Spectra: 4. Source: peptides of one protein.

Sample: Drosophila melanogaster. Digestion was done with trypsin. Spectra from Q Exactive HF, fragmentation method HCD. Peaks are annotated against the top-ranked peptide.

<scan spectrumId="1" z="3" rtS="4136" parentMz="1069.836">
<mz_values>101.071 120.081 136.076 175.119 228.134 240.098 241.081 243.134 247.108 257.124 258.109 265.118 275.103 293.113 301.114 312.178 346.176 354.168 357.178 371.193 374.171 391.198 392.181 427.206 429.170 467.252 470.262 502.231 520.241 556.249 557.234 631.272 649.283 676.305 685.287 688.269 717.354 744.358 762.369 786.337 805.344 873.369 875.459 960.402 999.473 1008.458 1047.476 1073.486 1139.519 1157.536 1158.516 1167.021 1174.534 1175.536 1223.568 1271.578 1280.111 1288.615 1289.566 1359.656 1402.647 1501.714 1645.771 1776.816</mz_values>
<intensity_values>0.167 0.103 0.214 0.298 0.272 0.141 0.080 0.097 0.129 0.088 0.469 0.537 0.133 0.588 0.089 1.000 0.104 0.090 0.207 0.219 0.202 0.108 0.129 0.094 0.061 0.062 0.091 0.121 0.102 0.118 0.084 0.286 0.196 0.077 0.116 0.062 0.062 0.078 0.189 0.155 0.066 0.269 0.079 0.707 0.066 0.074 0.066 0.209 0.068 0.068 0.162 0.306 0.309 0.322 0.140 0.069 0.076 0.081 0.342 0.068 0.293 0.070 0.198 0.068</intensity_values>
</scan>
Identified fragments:
* 175.119 = y1 +R
* 312.178 = y2 +H
* 427.206 = y3 +D
* 556.249 = y4 +E
* 685.287 = y5 +E
* 786.337 = y6 +T
* 873.369 = y7 +S
* 960.402 = y8 +S
* 1073.486 = y9 +I
* 1174.534 = y10 +T
* 1289.566 = y11 +D
* 1402.647 = y12 +L
* 1501.714 = y13 +V
* 1645.771 = y15 +GS
* 1776.816 = y16 +M
* 1167.021 = y21^2
* 1223.568 = y22^2 +I
* 1280.111 = y23^2 +L
* 293.113 = b2 +EY
* 392.181 = b3 +V
* 520.241 = b4 +Q
* 649.283 = b5 +E
* 762.369 = b6 +L
* 875.459 = b7 +I
* 1008.458 = y18-NH3^2
* 275.103 = b2-H2O
* 374.171 = b3-H2O
* 502.231 = b4-H2O
* 631.272 = b5-H2O
* 744.358 = b6-H2O
* 1157.536 = b10-H2O
* 265.118 = a2
* 228.134 = int VQ
* 240.098 = int QE-H2O
* 243.134 = int EL
* 257.124 = int QQ
* 258.109 = int QE
* 301.114 = int GNE
* 357.178 = int VQE
* 371.193 = int QEL
* 391.198 = int YVQ
* 429.170 = int GNEQ
* 470.262 = int VQEL
* 101.071 = imm. Q
* 136.076 = imm. Y
* 1175.536 = y10 isotope
Putative IDs:
  EYVQELIGNEQQMGSVLDTISSTEEDHR | 0.99

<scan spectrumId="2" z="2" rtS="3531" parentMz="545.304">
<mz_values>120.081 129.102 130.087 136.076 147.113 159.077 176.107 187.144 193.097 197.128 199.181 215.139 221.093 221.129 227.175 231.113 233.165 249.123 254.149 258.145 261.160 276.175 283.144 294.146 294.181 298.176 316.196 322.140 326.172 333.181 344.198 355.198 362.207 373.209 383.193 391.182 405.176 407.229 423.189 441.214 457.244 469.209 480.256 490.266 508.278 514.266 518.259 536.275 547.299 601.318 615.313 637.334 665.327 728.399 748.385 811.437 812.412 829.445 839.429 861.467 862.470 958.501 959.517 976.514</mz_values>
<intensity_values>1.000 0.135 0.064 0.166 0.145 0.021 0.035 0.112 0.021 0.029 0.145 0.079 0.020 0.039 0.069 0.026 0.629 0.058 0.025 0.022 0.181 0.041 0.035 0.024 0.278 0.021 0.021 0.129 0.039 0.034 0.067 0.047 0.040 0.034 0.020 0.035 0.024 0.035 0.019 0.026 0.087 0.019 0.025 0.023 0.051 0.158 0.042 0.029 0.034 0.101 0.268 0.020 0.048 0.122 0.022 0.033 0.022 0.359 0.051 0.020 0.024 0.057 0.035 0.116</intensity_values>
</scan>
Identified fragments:
* 147.113 = y1 +K
* 294.181 = y2 +F
* 457.244 = y3 +Y
* 514.266 = y4 +G
* 615.313 = y5 +T
* 728.399 = y6 +L
* 829.445 = y7 +T
* 976.514 = y8 +F
* 261.160 = b2 +IF
* 362.207 = b3 +T
* 129.102 = y1-H2O
* 130.087 = y1-NH3
* 249.123 = y4-NH3^2
* 811.437 = y7-H2O
* 812.412 = y7-NH3
* 958.501 = y8-H2O
* 344.198 = b3-H2O
* 233.165 = a2
* 159.077 = int TG
* 187.144 = int TL-CO
* 193.097 = int GY-CO
* 197.128 = int TL-H2O
* 215.139 = int TL
* 221.093 = int GY
* 322.140 = int TGY
* 373.209 = int TLTG
* 469.209 = int TGYF
* 120.081 = imm. F
* 136.076 = imm. Y
Putative IDs:
  IFTLTGYFK | 0.99

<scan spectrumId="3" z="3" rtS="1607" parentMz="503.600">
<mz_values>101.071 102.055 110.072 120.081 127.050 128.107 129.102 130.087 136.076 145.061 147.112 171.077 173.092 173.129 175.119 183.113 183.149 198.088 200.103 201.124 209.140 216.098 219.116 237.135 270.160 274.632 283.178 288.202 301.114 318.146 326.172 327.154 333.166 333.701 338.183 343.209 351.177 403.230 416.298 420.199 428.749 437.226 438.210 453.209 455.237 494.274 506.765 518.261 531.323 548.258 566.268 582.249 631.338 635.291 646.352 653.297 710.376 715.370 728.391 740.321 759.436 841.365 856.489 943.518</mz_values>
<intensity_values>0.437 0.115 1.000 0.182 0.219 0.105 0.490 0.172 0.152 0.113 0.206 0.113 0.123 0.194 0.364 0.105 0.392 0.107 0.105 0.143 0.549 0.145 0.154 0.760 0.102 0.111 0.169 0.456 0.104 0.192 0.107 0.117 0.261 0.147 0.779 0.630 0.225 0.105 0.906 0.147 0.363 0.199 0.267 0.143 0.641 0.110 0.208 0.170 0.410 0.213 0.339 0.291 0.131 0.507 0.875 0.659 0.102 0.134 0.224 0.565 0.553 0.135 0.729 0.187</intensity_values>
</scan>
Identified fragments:
* 147.112 = y1 +K
* 416.298 = y3 +LR
* 531.323 = y4 +D
* 646.352 = y5 +D
* 759.436 = y6 +L
* 856.489 = y7 +P
* 428.749 = y7^2
* 943.518 = y8 +S
* 237.135 = b2 +HV
* 351.177 = b3 +N
* 438.210 = b4 +S
* 566.268 = b5 +Q
* 653.297 = b6 +S
* 327.154 = b6^2
* 129.102 = y1-H2O
* 130.087 = y1-NH3
* 333.166 = b3-H2O
* 420.199 = b4-H2O
* 548.258 = b5-H2O
* 274.632 = b5-H2O^2
* 635.291 = b6-H2O
* 318.146 = b6-H2O^2
* 209.140 = a2
* 198.088 = int SQ-H2O
* 216.098 = int SQ
* 326.172 = int PLD
* 101.071 = imm. Q
* 110.072 = imm. H
Putative IDs:
  HVNSQSPLDDLRK | 0.99

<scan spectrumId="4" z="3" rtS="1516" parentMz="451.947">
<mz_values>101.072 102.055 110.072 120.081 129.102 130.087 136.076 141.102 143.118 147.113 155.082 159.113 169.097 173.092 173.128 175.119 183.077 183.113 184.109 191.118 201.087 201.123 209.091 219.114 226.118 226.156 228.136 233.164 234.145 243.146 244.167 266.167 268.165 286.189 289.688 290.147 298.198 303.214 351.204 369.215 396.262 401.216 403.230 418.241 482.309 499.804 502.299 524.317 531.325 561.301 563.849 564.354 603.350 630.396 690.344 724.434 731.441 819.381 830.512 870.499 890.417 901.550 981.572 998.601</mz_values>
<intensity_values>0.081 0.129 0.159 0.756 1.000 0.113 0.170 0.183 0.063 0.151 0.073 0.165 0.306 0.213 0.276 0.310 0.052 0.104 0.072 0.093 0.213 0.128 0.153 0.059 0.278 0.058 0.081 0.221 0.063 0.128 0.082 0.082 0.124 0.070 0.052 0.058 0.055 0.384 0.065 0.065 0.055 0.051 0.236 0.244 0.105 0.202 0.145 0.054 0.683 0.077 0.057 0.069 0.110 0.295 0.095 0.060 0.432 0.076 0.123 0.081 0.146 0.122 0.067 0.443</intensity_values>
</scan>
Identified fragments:
* 147.113 = y1 +K
* 303.214 = y2 +R
* 418.241 = y3 +D
* 531.325 = y4 +L
* 266.167 = y4^2
* 630.396 = y5 +V
* 731.441 = y6 +T
* 830.512 = y7 +V
* 901.550 = y8 +A
* 998.601 = y9 +P
* 499.804 = y9^2
* 563.849 = y10^2 +K
* 228.136 = b2 +IN
* 524.317 = b5 +KPA
* 724.434 = b7 +VT
* 129.102 = y1-H2O
* 130.087 = y1-NH3
* 286.189 = y2-NH3
* 401.216 = y3-NH3
* 981.572 = y9-NH3
* 268.165 = int PAV
* 369.215 = int PAVT
* 396.262 = int KPAV
* 564.354 = y10^2 isotope
Putative IDs:
  INKPAVTVLDRK | 0.99
Apparently also in the isolation window: LFAEAEEEEKR, charge 3, m/z 450.89; its peaks: y1 175.119, y4 561.301, y5 690.344, y6 819.381, y7 890.417

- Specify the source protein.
  LD14924p (Nxf3, Q8IQK4).

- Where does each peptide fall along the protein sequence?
  HVNSQSPLDDLRK (23-35), EYVQELIGNEQQMGSVLDTISSTEEDHR (45-72), IFTLTGYFK (444-452), INKPAVTVLDRK (516-527).

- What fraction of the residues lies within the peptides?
  Residues covered: 62; residues in the protein: 615; coverage: 10%.